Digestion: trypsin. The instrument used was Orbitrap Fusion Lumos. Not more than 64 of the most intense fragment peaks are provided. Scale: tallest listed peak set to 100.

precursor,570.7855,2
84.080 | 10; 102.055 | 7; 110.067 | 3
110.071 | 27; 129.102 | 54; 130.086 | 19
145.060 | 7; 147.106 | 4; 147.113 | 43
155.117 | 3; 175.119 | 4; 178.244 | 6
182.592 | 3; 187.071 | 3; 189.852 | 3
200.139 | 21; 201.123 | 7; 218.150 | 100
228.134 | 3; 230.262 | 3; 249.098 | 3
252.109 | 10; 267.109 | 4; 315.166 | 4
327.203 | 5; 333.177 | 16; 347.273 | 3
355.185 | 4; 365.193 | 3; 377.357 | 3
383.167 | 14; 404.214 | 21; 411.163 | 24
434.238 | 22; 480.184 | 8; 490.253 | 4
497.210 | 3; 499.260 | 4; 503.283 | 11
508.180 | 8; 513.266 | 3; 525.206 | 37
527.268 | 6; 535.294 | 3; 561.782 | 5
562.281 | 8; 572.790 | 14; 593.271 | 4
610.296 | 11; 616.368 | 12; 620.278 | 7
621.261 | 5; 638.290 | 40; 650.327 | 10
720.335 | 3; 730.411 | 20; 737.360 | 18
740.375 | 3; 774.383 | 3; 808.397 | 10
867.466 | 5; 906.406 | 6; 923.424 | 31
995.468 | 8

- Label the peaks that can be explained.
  {"147.113": "y1", "218.150": "y2", "333.177": "y3", "404.214": "y4", "503.283": "y5", "616.368": "y6", "730.411": "y7", "867.466": "y8", "434.238": "y8^2", "527.268": "y10^2", "145.060": "b2", "411.163": "b4", "525.206": "b5", "638.290": "b6", "737.360": "b7", "808.397": "b8", "923.424": "b9", "129.102": "y1-18", "130.086": "y1-17", "200.139": "y2-18", "201.123": "y2-17", "315.166": "y3-18", "508.180": "b5-17", "620.278": "b6-18", "621.261": "b6-17", "720.335": "b7-17", "383.167": "a4", "497.210": "a5", "610.296": "a6", "561.782": "precursor-18^2", "187.071": "internal-GE", "228.134": "internal-NI", "249.098": "internal-EH-18", "252.109": "internal-HN", "267.109": "internal-EH", "327.203": "internal-NIV", "365.193": "internal-HNI", "84.080": "immonium K-17", "102.055": "immonium E", "110.071": "immonium H"}

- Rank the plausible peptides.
  SGEHNIVADAK (prob. 0.99)